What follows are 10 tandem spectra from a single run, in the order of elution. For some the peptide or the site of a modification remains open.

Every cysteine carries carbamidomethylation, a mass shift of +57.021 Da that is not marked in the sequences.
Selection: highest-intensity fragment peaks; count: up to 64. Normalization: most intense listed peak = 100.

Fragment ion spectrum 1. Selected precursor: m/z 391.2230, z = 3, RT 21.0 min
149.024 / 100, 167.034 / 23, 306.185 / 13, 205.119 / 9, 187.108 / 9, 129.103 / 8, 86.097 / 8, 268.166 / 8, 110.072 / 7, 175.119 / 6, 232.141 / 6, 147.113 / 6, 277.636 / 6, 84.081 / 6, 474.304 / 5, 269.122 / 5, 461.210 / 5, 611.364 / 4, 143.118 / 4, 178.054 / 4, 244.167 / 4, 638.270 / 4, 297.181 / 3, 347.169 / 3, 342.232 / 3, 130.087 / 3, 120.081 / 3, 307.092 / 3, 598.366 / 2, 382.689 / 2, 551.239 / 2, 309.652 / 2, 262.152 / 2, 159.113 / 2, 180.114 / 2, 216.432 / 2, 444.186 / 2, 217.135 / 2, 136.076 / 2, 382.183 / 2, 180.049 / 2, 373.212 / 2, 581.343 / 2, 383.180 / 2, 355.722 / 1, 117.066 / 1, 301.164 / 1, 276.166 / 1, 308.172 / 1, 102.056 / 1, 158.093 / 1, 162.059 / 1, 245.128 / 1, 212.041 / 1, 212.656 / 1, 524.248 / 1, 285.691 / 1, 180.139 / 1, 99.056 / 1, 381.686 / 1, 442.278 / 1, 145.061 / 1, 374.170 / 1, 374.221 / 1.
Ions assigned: imm L/I (86.10), y(1) (175.12), y(2) (232.14), imm K-17 (84.08), y(4) (461.21), y(3) (347.17), b(5) (598.37), y(4)-17 (444.19), b(5)-17 (581.34), imm E (102.06), y(1)-17 (158.09)
Possible sequences:
  KRAIELNN(deam)GR	85%
Mass error: +0.2 ppm | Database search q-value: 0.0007

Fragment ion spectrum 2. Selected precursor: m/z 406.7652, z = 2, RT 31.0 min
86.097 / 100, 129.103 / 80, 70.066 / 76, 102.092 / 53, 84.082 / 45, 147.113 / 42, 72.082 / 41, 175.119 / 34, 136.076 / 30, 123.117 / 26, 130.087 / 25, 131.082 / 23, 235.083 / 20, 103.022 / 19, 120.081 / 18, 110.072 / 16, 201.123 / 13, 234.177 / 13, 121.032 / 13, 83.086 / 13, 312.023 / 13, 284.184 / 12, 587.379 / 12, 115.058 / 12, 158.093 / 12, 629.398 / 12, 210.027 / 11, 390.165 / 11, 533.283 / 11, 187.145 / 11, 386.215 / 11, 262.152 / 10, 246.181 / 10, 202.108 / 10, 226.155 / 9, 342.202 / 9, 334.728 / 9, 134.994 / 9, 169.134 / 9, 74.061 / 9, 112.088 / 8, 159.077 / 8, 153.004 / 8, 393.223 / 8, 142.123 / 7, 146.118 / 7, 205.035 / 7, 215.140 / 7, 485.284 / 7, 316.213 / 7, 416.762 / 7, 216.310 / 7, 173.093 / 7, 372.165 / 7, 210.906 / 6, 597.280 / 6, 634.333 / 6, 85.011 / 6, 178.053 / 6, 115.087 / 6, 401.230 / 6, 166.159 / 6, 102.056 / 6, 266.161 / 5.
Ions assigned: imm L/I (86.10), y(1)-18 (129.10), imm P (70.07), imm K-17 (84.08), y(1) (147.11), imm V (72.08), y(1)-17 (130.09), y(5) (587.38), y(2) (246.18), b(2) (226.16), int. DIL (342.20)
Possible sequences:
  PKDILVK	25%

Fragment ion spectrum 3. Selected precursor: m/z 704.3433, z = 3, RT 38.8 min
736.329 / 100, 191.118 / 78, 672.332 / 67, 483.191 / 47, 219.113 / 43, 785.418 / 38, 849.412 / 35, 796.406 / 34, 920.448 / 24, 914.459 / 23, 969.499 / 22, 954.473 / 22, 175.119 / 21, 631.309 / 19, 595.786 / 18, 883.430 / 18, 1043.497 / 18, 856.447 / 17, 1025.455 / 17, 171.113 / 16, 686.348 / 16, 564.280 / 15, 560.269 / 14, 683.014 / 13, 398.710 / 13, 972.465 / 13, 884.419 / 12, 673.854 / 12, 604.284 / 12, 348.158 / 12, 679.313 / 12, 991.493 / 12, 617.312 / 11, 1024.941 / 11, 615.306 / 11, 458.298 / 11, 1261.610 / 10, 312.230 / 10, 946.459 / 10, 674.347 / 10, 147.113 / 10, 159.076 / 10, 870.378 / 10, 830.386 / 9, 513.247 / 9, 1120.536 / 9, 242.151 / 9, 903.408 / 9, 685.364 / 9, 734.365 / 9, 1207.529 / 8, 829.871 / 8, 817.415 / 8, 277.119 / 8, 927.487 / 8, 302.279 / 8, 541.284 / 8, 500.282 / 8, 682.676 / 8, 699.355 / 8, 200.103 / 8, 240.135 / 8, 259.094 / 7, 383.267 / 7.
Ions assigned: y(6) (736.33), a(2) (191.12), y(6)-64 (672.33), b(2) (219.11), y(7)-64 (785.42), y(7) (849.41), y(8) (920.45), y(16)-64^2 (914.46), y(1) (175.12), b(11)^2 (631.31), b(10)^2 (595.79), int. IG (171.11), y(4) (564.28), b(9)^2 (560.27), p-64^3 13C (683.01), b(8)-18 (972.47), b(3) (348.16), y(5) (679.31), y(9) (991.49), b(11) (1261.61), y(16)^2 (946.46), y(10) (1120.54), int. AIG (242.15), y(8)-17 (903.41), b(15)-17^2 (829.87), y(14)^2 (817.42), int. FE (277.12), y(9)-64 (927.49), y(4)-64 (500.28), p-64^3 (682.68), int. EE (259.09)
Possible sequences:
  AFEEKQKEEAAIGDEIM(ox)R as its M+1 isotope	99%
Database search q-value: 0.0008

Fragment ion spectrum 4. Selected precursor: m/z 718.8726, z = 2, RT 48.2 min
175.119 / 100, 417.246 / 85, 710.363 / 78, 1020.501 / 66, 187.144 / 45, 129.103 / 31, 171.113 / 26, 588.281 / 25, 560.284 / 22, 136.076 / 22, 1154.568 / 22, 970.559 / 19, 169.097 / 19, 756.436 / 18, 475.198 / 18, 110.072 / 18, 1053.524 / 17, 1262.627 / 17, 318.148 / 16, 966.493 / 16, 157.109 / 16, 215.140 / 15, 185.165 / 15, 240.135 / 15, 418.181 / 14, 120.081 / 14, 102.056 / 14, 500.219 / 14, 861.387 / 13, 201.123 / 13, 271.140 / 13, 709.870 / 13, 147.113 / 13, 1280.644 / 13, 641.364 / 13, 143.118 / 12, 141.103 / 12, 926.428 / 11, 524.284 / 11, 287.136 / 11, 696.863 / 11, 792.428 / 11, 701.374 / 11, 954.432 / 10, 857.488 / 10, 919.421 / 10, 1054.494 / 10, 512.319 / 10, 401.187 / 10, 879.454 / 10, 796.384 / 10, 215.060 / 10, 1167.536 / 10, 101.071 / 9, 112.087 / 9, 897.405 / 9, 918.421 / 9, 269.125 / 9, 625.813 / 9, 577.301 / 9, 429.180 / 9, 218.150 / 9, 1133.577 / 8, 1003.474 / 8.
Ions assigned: y(1) (175.12), y(3) (417.25), p-17^2 (710.36), b(8) (1020.50), imm Y (136.08), b(10) (1262.63), y(1)-18 (157.11), imm E (102.06), p-18^2 (709.87), y(10) (1280.64), b(5) (641.36), y(2)-17 (287.14), b(4) (512.32), y(6) (796.38), imm R-17 (112.09), b(9) (1133.58), b(8)-17 (1003.47)
Possible sequences:
  RLLQ(deam)EYTDIER	95%
Mass error: -0.0 ppm | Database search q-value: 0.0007

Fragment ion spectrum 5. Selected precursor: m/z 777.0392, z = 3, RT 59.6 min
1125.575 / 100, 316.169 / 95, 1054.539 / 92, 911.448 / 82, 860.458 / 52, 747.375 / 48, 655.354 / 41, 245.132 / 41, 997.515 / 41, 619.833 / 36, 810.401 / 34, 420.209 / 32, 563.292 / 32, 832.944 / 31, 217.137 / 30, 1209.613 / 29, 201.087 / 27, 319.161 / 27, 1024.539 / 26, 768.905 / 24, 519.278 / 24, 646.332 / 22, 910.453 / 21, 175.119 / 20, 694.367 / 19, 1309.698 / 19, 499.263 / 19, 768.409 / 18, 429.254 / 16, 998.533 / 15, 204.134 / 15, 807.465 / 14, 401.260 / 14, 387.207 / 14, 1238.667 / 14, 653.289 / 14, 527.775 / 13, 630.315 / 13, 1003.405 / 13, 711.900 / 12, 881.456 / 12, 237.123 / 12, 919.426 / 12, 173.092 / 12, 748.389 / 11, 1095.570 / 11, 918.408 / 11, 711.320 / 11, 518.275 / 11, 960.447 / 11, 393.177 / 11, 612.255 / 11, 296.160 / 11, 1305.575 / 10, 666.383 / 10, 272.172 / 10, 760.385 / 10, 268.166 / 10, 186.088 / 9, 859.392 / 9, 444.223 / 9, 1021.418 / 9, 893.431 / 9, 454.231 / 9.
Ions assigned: y(8) (911.45), y(7) (810.40), y(4) (420.21), y(11) (1209.61), b(2) (201.09), y(3) (319.16), y(9) (1024.54), y(5) (519.28), y(12)-17^2 (646.33), y(2) (204.13), y(6)-17 (630.32), a(2) (173.09), y(10) (1095.57), int. TYQ (393.18), b(3)-18 (296.16), b(13) (1305.58), b(10) (1021.42), y(8)-18 (893.43), b(5)-18 (454.23)
Possible sequences:
  EALGTNSM(ox)NSVNAITYQVTN(deam)GK	99%
Mass error: +2.3 ppm | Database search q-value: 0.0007

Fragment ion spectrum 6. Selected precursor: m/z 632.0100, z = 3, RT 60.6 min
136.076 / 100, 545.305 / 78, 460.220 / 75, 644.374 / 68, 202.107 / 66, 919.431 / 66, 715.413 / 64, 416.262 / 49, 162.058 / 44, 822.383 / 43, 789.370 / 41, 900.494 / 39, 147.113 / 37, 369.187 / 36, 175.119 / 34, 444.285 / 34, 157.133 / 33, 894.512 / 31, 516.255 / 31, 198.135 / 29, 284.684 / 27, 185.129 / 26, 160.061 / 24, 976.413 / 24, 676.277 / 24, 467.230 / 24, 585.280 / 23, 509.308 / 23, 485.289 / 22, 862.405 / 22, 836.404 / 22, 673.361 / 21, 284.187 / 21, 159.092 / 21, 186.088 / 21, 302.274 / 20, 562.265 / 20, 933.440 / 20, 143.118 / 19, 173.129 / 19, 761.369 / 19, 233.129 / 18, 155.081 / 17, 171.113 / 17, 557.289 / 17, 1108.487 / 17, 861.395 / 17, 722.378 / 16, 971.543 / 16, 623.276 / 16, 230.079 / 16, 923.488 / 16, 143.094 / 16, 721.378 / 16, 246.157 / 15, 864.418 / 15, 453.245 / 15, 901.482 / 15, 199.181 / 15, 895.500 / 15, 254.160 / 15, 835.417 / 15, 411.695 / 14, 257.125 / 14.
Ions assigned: y(5) (545.31), y(6) (644.37), y(7) (715.41), y(4) (416.26), y(9) (900.49), y(1) (175.12), a(2) (157.13), b(2) (185.13), b(6) (509.31), y(2) (246.16), int. PGIGQ (453.25), int. AGQ (257.13)
Possible sequences:
  AIGPGIGQGTAAGQAVEGIAR	99%
Mass error: +0.7 ppm | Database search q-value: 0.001

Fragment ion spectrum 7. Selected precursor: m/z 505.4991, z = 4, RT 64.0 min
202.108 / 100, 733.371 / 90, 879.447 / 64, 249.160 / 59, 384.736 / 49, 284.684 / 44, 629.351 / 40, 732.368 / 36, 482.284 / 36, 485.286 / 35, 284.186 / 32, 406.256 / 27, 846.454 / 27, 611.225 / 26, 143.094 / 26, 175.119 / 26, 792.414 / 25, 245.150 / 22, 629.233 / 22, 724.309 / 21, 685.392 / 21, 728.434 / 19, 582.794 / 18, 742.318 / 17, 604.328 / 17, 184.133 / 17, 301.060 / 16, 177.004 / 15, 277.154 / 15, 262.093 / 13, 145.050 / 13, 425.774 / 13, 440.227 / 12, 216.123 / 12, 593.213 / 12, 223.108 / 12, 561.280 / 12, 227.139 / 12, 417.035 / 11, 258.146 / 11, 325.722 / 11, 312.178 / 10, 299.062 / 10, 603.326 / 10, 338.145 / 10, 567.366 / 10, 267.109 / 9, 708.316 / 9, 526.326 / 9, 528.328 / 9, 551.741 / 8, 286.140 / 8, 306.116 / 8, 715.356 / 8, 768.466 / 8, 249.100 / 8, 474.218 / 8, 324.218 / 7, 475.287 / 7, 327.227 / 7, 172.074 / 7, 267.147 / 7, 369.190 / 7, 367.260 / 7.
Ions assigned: y(7) (879.45), y(5) (629.35), y(4) (482.28), b(6)-18 (611.23), y(1) (175.12), y(6) (792.41), b(6) (629.23), b(7)-18 (724.31), y(10)^2 (582.79), b(7) (742.32), y(7)^2 (440.23), y(15)^3 (561.28), int. GSI (258.15), y(2) (312.18), b(3) (338.15), b(2) (267.11), int. LN(deam)G (286.14), b(6)-18^2 (306.12), b(2)-18 (249.10)
Possible sequences:
  EHAM(ox)GSILN(deam)GISYFGLHR	95%
Mass error: -0.3 ppm | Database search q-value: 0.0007

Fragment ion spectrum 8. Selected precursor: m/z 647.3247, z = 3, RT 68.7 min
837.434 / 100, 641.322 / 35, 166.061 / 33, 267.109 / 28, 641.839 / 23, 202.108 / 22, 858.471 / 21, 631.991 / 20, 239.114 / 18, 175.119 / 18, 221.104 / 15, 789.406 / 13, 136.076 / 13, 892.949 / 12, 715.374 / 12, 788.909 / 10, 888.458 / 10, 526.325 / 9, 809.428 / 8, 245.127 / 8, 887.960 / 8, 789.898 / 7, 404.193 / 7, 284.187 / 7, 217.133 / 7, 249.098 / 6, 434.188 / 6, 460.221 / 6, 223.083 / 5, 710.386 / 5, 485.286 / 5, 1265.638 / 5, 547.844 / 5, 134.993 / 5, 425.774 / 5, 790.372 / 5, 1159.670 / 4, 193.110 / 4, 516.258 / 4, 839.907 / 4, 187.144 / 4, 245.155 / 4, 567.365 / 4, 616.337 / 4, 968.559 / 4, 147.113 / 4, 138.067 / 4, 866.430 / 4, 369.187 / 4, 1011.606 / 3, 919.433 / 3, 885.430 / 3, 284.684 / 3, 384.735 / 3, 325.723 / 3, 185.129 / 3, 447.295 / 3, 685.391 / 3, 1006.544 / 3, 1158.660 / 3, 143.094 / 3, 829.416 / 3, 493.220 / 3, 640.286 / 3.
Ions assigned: y(13)^2 (837.43), p-18^3 (641.32), b(1) (166.06), b(2) (267.11), y(10)^2 (641.84), a(2) (239.11), y(1) (175.12), y(12)^2 13C (789.41), imm Y (136.08), y(11)^2 (715.37), y(12)^2 (788.91), y(14)^2 13C (888.46), y(6) (809.43), int. PF (245.13), y(14)^2 (887.96), int. PF-28 (217.13), b(2)-18 (249.10), y(10)-17 (1265.64), a(1) (138.07), b(4)-18 (493.22), b(5)-18 (640.29)
Possible sequences:
  (fo)-HTPFFPGYRPQFYVR	85%
Mass error: -0.3 ppm | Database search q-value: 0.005

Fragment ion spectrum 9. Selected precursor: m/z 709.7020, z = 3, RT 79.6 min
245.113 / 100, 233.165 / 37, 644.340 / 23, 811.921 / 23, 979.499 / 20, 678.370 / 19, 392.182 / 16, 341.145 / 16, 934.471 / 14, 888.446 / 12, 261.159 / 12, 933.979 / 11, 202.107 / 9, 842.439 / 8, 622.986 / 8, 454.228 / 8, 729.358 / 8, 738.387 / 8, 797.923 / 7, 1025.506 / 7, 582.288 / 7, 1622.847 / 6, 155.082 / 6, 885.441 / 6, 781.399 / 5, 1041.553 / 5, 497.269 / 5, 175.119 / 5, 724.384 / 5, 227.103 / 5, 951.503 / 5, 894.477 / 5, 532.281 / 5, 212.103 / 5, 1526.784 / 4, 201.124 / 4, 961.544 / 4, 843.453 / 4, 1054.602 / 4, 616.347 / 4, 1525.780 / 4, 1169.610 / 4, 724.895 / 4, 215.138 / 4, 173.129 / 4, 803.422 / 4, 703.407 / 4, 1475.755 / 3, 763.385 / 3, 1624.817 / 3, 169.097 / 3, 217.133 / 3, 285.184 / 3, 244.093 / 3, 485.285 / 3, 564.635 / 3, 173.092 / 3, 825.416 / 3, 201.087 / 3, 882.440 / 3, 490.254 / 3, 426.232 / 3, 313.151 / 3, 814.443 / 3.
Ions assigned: y(2) (245.11), a(2) (233.17), int. PKDGVF (644.34), y(3) (392.18), int. PGGE (341.15), y(8) (888.45), b(2) (261.16), y(17)^2 (933.98), b(8) (842.44), y(17)^3 (622.99), int. PGGEI (454.23), y(9) (1025.51), int. PGGEIQ (582.29), int. PG (155.08), y(16)^2 (885.44), int. PKDGV (497.27), b(13)-17^2 (724.38), y(2)-18 (227.10), int. PGG (212.10), y(13) (1526.78), int. GGE (244.09), b(8)-17 (825.42), a(8) (814.44)
Possible sequences:
  IFPGGEIQFLHPKDGVFPE	90%
Mass error: +0.2 ppm | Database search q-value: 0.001

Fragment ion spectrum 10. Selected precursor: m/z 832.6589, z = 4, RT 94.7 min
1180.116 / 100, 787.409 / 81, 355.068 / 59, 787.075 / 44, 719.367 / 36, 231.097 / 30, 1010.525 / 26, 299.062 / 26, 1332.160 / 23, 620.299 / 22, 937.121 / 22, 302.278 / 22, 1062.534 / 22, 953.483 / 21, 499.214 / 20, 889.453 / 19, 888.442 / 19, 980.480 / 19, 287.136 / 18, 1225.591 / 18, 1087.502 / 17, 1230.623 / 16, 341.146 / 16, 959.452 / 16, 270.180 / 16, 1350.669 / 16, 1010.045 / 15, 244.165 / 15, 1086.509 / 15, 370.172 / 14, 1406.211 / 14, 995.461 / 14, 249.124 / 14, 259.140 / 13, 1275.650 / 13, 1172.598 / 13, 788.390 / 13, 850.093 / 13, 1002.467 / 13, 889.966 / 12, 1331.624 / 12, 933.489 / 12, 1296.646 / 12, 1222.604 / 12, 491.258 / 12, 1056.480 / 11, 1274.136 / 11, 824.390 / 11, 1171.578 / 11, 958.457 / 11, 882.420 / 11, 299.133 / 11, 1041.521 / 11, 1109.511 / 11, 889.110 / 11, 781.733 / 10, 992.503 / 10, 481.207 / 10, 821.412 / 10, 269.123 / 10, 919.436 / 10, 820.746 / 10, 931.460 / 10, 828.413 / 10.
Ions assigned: y(20)^2 (1180.12), y(20)^3 13C (787.41), y(20)^3 (787.08), y(6)-18 (719.37), y(5)-18 (620.30), y(24)^3 (937.12), y(16)^2 (953.48), b(6)-18 (499.21), y(15)^2 (889.45), b(4) (287.14), b(23)^2 (1230.62), int. PNE (341.15), y(11) (1350.67), y(17)^2 (1010.05), b(5)-18 (370.17), y(8) (995.46), a(4) (259.14), y(10) (1222.60), y(4)-18 (491.26), y(22)^2 (1274.14), y(20)-17^2 (1171.58), y(9) (1109.51), b(4)-18 (269.12), b(23)^3 (820.75)
Possible sequences:
  GSAATEFDSTPNELQDALKKLNEEVEQFSK as its M+2 isotope	90%
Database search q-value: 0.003

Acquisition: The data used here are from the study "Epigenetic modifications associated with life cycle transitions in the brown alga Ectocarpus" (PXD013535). The sample was sourced from Ectocarpus siliculosus. Recorded for this sample: strain: Ec32; material: histones from isolated nuclei; extract: acid-extracted histones, SDS-PAGE gel band, protease digest. Protein cleavage by trypsin. The instrument was Q Exactive HF-X, and the fragmentation method was HCD.